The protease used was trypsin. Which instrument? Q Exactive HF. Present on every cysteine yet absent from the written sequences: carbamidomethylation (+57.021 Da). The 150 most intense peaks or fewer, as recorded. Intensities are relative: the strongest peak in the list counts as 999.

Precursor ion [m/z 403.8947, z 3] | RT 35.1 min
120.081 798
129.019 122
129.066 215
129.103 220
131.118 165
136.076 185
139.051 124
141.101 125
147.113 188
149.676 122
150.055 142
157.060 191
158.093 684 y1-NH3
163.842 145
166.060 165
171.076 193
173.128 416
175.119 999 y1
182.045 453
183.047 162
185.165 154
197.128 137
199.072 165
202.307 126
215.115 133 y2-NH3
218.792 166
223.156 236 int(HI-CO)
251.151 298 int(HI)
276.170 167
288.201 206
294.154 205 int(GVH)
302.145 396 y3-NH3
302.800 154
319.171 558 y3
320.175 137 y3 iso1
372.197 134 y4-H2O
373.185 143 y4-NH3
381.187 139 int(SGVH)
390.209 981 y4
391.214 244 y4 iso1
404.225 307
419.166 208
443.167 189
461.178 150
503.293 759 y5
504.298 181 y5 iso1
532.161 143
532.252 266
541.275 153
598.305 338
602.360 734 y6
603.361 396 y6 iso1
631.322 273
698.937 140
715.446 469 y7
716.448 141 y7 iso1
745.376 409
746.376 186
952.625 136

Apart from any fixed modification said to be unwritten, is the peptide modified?
Modifications to report: none.

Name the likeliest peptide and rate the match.
#1 NSGVHIVLASGR (near certain, 99%)

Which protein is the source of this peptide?
Phosphatase (yidA, B4EYB2, Proteus mirabilis), residues 34 to 45.

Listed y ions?
y1, y3, y4, y5, y6 and y7.

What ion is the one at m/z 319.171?
The peak at m/z 319.171 belongs to y3, i.e. the last 3 residues (SGR), charge 1+.